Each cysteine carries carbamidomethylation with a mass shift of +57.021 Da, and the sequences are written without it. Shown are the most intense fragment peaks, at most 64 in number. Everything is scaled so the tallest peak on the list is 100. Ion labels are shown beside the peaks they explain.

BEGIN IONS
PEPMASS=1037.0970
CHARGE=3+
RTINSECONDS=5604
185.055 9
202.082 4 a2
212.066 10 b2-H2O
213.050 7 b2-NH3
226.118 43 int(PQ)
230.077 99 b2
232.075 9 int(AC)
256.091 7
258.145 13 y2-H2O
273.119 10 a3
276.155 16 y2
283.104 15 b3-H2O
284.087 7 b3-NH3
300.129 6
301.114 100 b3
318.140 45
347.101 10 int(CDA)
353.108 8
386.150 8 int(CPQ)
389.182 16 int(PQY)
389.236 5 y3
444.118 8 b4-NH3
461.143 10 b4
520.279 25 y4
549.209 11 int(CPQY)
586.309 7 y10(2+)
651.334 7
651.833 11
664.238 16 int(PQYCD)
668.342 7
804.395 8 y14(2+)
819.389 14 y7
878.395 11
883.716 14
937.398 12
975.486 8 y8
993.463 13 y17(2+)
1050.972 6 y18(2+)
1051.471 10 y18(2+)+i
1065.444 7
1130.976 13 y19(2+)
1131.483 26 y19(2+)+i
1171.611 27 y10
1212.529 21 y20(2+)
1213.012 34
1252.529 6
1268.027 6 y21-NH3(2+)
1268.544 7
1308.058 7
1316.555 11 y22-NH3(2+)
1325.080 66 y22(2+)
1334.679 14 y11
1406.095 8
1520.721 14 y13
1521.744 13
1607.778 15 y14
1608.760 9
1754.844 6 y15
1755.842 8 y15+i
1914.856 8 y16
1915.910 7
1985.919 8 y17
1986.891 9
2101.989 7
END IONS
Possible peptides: {"DNACPQYCDACFSGEYPVRPSDMIEK": 0.99}
Modifications: only the fixed ones | Molecular formula: C130H193N35O46S4 | Calculated mass: 3108.2722 Da | Bond coverage: 18 of 25 | Species: Ruegeria pomeroyi | Measured neutral mass: 3108.269 Da

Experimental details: Organisms in this study: Alteromonas macleodii and Ruegeria pomeroyi DSS-3. Conditions of this sample: strain: DSS-3; material: cells; medium: acetate. Peptides were generated by digestion with trypsin. The spectra were recorded on Orbitrap Fusion.